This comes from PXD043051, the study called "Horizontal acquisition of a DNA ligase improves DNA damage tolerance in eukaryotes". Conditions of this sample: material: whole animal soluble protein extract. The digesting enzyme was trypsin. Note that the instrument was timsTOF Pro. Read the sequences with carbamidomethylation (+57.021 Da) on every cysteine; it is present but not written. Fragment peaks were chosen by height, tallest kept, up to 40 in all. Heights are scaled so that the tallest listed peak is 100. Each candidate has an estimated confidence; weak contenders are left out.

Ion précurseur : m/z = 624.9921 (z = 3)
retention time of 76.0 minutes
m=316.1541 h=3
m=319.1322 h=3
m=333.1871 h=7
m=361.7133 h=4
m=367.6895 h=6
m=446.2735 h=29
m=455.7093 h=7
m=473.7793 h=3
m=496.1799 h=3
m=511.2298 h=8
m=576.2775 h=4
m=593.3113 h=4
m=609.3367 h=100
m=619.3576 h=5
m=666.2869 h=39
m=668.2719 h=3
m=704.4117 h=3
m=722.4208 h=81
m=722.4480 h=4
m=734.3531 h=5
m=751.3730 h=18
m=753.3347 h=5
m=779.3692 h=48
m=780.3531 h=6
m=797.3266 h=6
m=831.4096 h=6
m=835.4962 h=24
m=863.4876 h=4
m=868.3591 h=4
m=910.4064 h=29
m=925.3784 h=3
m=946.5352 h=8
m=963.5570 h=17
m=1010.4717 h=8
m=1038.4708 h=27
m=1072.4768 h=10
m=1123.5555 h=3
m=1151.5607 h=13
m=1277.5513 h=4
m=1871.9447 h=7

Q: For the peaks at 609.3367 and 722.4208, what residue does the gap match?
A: Measured gap 113.0841 versus residue mass 113.0841: a match to leucine or isoleucine (L/I).

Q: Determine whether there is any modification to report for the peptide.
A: None.

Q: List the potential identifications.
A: GIDHNEIMQIIYITGR
Conf.: 99%
Also possible: nothing close

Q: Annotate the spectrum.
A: 333.1871 = y3; 446.2735 = y4; 609.3367 = y5; 722.4208 = y6; 361.7133 = y6^2; 835.4962 = y7; 963.5570 = y8; 666.2869 = b6; 779.3692 = b7; 910.4064 = b8; 455.7093 = b8^2; 1038.4708 = b9; 1151.5607 = b10; 576.2775 = b10^2; 704.4117 = y6-18; 946.5352 = y8-17; 473.7793 = y8-17^2; 511.2298 = b9-17^2; 751.3730 = a7; 1010.4717 = a9; 1123.5555 = a10; 496.1799 = internal-DHNE